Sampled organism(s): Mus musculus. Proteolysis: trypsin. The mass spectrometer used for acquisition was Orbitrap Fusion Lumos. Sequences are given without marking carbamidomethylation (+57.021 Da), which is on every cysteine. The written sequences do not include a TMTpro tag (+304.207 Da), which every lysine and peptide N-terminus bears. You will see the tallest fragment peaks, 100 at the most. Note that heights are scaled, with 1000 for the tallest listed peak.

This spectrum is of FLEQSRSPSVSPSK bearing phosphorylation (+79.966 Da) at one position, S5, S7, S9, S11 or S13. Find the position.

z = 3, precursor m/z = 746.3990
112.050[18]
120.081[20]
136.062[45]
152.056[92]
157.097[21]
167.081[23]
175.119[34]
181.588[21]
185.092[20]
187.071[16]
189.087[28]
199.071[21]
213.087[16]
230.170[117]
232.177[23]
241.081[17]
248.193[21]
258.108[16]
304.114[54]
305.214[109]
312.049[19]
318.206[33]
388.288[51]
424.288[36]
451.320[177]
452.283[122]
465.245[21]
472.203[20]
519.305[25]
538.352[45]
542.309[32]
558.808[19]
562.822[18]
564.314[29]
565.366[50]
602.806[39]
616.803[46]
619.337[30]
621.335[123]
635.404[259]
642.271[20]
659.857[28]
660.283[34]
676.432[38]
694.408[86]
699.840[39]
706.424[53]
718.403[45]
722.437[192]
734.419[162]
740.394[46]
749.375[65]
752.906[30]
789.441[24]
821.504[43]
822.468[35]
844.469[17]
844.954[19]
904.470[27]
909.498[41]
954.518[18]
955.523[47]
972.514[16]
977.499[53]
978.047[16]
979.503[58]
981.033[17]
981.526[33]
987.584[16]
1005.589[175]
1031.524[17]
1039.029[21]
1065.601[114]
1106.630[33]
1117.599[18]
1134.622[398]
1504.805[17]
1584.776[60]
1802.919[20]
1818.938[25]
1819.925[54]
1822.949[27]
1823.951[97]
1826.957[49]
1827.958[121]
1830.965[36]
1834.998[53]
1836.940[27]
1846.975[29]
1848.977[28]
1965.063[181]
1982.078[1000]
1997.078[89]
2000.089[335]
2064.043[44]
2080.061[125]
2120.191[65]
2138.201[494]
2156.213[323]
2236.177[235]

Fits S7, not S5: b5 at 909.498 and b6 at 1065.601. Checked against b7++ at 616.803 and y7 at 1005.589: S7 fits, no fit for S9. Checked against b7++ at 616.803, y4 at 722.437 and y7 at 1005.589: S7 fits, no fit for S11. The modification is located at S7, i.e. FLEQSRS(+79.97)PSVSPSK.

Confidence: 0.99
Fragment assignments: 1134.622 is b7-H3PO4, 635.404 is y3, 722.437 is y4, 451.320 is y1, 1005.589 is y7, 452.283 is b1, 1065.601 is b6, 305.214 is cleaved tag, 694.408 is b3, 749.375 is b10-H2O++, 1584.776 is b11-H2O, 565.366 is b2, 740.394 is parent-H2O+++, 616.803 is b7++, 538.352 is y2, 821.504 is y5, 909.498 is b5, 699.840 is b9-H2O++, 424.288 is a1, 822.468 is b4, 318.206 is y3++, 752.906 is b11-H3PO4++, 659.857 is b9-H3PO4++, 120.081 is F immonium, 844.954 is b13-H3PO4++, 1504.805 is b11-H3PO4, 844.469 is y13-H3PO4++, 987.584 is y7-H2O